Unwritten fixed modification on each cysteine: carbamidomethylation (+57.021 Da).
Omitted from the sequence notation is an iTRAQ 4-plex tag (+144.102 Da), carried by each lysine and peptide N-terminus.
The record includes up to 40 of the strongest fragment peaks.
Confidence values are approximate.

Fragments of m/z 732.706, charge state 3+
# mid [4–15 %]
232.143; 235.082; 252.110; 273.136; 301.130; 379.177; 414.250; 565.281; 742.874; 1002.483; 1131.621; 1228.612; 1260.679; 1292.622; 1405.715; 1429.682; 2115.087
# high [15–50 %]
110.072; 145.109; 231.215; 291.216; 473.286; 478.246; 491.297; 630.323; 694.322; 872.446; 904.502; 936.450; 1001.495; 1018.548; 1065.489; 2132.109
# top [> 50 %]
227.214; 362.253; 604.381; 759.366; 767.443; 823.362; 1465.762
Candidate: SM[Oxidation]VSEEIELNHYLEAK
How sure: 0.99
Other possibilities: none found
PTMs: oxidation on M2
Chemical formula: C90[13C]6H154N22[15N]2O32S
Share of listed intensity explained: 72%
Cleavages seen: 15 of 15
Protein match: (Fe-S)-binding protein (lutB, A0A6L2UUD6)
Location: 119-134
Organism: Neisseria gonorrhoeae
Assignments:
110.072 H immonium
145.109 intact tag
232.143 b(1)
252.110 int NH
273.136 int HY-CO
291.216 y(1)
301.130 int HY
362.253 y(2)
379.177 b(2)
414.250 b(3)-CH4SO
473.286 y(3)-H2O
478.246 b(3)
491.297 y(3)
565.281 b(4)
604.381 y(4)
630.323 b(5)-CH4SO
694.322 b(5)
759.366 b(6)-CH4SO
767.443 y(5)
823.362 b(6)
872.446 b(7)-CH4SO
904.502 y(6)
936.450 b(7)
1001.495 b(8)-CH4SO
1018.548 y(7)
1065.489 b(8)
1131.621 y(8)
1260.679 y(9)
1292.622 b(10)
1429.682 b(11)

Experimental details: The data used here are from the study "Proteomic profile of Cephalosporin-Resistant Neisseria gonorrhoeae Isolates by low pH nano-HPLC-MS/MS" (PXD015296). Origin (species): Neisseria gonorrhoeae. The sample: material: cells; medium: GC agar; time: 20 h growth; extract: whole-cell lysate, tryptic peptides; itraq channels: reference strain ATCC 49226 (114) and three cephalosporin-resistant clinical isolates (115, 116, 117). The sample was digested using trypsin. Instrument | Q Exactive.